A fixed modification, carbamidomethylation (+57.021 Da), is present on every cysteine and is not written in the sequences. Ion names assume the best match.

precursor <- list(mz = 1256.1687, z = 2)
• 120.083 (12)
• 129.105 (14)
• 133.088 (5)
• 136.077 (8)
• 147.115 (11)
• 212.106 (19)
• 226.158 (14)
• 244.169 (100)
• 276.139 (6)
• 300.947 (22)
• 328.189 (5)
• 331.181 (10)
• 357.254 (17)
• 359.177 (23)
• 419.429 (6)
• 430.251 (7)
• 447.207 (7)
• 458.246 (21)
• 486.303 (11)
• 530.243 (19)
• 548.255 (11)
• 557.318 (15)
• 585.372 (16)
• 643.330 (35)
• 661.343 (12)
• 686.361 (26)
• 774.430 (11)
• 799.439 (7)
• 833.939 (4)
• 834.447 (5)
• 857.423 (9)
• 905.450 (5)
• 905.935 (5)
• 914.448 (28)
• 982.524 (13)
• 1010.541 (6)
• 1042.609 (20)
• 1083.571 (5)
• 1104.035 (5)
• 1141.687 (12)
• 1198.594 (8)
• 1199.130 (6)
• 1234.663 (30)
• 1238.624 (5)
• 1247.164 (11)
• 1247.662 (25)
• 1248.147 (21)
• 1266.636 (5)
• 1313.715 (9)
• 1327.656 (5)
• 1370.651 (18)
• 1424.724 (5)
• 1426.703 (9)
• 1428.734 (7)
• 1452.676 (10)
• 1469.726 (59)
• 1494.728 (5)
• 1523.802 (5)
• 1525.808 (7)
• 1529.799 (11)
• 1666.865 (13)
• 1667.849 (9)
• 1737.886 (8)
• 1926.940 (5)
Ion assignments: 147.115 (y1 +K), 244.169 (y2 +P), 357.254 (y3 +I), 486.303 (y4 +E), 585.372 (y5 +V), 1042.609 (y9), 1141.687 (y10 +V), 1313.715 (y12 +GD), 1428.734 (y13 +D), 1529.799 (y14 +T), 1666.865 (y15 +H), 833.939 (y15(2+)), 1737.886 (y16 +A), 1199.130 (y22(2+)), 447.207 (b4), 548.255 (b5 +T), 661.343 (b6 +L), 774.430 (b7 +L), 982.524 (b9 +AH), 1083.571 (b10 +T), 1198.594 (b11 +D), 1370.651 (b13 +GD), 1469.726 (b14 +V), 914.448 (b17(2+) +PNF), 1926.940 (b18 +V), 129.105 (y1-H2O), 226.158 (y2-H2O), 530.243 (b5-H2O), 643.330 (b6-H2O), 1452.676 (b14-NH3), 905.450 (b17-H2O(2+)), 905.935 (b17-NH3(2+)), 1247.164 (prec-H2O(2+)), 1247.662 (prec-NH3(2+)), 212.106 (int(PN)), 276.139 (int(FQ)), 328.189 (int(VVE)), 359.177 (int(PNF)), 458.246 (int(VPNF)), 557.318 (int(PNFVV)), 686.361 (int(PNFVVE)), 120.083 (imm. F), 834.447 (y15(2+) isotope)
Top candidate: (carb)-AFQGTLLAHTDGDVPNFVVEIPK - moderate

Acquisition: The sample: material: bacterial cells; medium: meat simulation medium; time: exponential growth phase. Proteins were cut into peptides with trypsin. The measurements used Q Exactive HF-X as the mass spectrometer and HCD for fragmentation.